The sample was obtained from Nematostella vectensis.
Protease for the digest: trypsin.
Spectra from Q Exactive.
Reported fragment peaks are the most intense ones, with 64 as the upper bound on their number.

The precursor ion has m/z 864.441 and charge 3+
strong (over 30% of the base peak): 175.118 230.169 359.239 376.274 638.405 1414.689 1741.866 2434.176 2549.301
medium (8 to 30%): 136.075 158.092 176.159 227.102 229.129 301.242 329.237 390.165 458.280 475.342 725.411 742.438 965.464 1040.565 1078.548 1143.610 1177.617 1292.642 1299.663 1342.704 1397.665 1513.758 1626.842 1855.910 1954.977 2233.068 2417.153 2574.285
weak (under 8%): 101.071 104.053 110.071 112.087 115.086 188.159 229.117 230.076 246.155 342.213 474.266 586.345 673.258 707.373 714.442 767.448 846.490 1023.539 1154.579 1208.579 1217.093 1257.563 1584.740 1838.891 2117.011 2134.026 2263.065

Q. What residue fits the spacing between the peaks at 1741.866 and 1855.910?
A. The residue matching the gap of 114.044 is asparagine (N), residue mass 114.043.

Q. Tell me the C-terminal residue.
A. Residue: arginine (R).

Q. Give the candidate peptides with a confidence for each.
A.
- (tmt)-VEQRPSNMQDVIDNVYDLAR	almost certain

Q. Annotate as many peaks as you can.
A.
101.071	Q immonium
104.053	M immonium
112.087	R-NH3 immonium
136.075	Y immonium
158.092	y1-NH3
175.118	y1
229.117	internal ID
229.129	y2-NH3
230.076	internal DN
230.169	whole tag
246.155	y2
301.242	a1
329.237	b1
342.213	y3-NH3
359.239	y3
458.280	b2
474.266	y4
673.258	internal PSNMQD
714.442	a4
725.411	b4-NH3
742.438	b4
965.464	y8
1023.539	b7-NH3
1040.565	b7
1078.548	y9
1154.579	b8-NH3
1177.617	y10
1292.642	y11
1299.663	b9
1397.665	b10-NH3
1414.689	b10
1513.758	b11
1626.842	b12
1741.866	b13
1838.891	b14-NH3
1855.910	b14
1954.977	b15
2117.011	y18-NH3
2134.026	y18
2233.068	b17
2263.065	y19

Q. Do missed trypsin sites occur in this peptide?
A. Zero.